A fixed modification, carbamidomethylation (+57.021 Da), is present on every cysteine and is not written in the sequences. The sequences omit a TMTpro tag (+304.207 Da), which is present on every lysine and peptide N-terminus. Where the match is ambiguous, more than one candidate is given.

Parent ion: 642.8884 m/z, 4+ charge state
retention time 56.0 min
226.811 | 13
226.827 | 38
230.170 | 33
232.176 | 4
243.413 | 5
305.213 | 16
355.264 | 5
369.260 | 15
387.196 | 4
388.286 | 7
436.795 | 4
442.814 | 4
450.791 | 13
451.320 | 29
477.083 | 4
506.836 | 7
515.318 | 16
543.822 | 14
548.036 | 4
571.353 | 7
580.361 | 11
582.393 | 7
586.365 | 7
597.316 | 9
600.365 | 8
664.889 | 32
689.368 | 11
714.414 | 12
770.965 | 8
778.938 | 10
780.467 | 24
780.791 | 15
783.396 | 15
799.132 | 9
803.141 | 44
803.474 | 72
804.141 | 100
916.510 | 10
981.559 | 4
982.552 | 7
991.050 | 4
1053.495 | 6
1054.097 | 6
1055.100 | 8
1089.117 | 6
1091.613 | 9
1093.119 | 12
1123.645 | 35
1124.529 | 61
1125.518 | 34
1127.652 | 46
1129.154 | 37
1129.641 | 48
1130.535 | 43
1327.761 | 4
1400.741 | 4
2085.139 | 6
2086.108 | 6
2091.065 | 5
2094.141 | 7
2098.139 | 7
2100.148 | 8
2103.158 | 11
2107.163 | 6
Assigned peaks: 451.32 = y1 +K, 580.36 = y2 +E, 506.84 = y3^2 +K, 571.35 = y4^2 +E, 916.51 = y10^2, 369.26 = b1^2 +K, 450.79 = b2^2 +Y, 515.32 = b3^2 +E, 543.82 = b4^2 +G, 600.37 = b5^2 +L, 664.89 = b6^2 +E, 714.41 = b7^2 +V, 778.94 = b8^2 +E, 305.21 = whole tag
First choice: KYEGLEVEKEK (near certain)
Modified residues: only the fixed ones | Elemental formula: C92[13C]28H198N18[15N]8O33 | Species: Bdellovibrio bacteriovorus | Residues the ladder does not order: none

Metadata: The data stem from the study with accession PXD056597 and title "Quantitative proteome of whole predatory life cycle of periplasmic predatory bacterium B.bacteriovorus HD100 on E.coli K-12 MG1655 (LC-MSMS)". Sample species: Bdellovibrio bacteriovorus HD100. The protease used was trypsin. For these measurements the instrument was Orbitrap Fusion Lumos.